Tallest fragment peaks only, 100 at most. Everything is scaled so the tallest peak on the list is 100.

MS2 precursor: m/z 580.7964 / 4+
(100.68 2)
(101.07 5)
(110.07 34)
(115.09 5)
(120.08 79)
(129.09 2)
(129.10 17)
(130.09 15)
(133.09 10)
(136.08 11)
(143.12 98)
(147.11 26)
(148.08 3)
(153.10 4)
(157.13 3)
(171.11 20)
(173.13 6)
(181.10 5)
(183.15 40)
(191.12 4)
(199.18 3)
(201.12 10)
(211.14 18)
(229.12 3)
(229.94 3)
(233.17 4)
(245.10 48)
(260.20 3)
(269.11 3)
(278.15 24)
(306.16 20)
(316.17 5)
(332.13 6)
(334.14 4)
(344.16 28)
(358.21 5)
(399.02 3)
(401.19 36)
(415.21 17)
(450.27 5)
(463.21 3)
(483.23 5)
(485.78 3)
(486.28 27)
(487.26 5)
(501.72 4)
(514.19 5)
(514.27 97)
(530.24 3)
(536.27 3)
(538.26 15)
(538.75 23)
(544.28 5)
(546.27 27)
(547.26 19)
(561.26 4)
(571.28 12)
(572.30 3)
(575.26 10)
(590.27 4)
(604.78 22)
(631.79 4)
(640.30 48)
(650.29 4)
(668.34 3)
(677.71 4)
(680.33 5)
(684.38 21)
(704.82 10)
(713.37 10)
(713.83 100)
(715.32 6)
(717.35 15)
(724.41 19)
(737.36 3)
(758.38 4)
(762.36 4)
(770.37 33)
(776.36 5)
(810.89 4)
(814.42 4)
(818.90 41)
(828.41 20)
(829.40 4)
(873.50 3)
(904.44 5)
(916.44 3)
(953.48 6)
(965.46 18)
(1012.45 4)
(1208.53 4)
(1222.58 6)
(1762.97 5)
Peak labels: 147.11 is y1 +K; 278.15 is y2 +M; 415.21 is y3 +H; 713.37 is y6 +NIA; 828.41 is y7 +D; 965.46 is y8 +H; 483.23 is y8²⁺; 547.26 is y9²⁺ +Q; 604.78 is y10²⁺ +D; 640.30 is y11²⁺ +A; 713.83 is y12²⁺ +F; 770.37 is y13²⁺ +L; 818.90 is y14²⁺ +P; 546.27 is y14³⁺; 717.35 is y19³⁺; 171.11 is b2 +GI; 514.27 is b5 +PM[Oxidation]V; 684.38 is b7 +GI; 953.48 is b18²⁺; 129.10 is y1-H2O; 130.09 is y1-NH3; 538.26 is y9-H2O²⁺; 538.75 is y9-NH3²⁺; 704.82 is y12-H2O²⁺; 153.10 is b2-H2O; 450.27 is b5-CH4SO; 143.12 is a2; 486.28 is a5; 183.15 is int. IP-CO; 211.14 is int. IP; 245.10 is int. PM[Oxidation]; 269.11 is int. HM; 334.14 is int. FAD; 344.16 is int. PM[Oxidation]V; 358.21 is int. PLF; 401.19 is int. PM[Oxidation]VG; 544.28 is int. PLFAD; 101.07 is imm. Q; 110.07 is imm. H; 120.08 is imm. F
Proposed peptide: GIPM[Oxidation]VGIPLFADQHDNIAHMK, 0.99
Elemental formula: C103H162N28O29S2 | Calculated mass: 2319.1504 Da | Cleavages seen: 14 of 20

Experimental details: Material from Homo sapiens was analysed. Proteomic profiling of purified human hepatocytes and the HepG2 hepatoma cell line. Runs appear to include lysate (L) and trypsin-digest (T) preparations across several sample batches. Peptides were fragmented with HCD.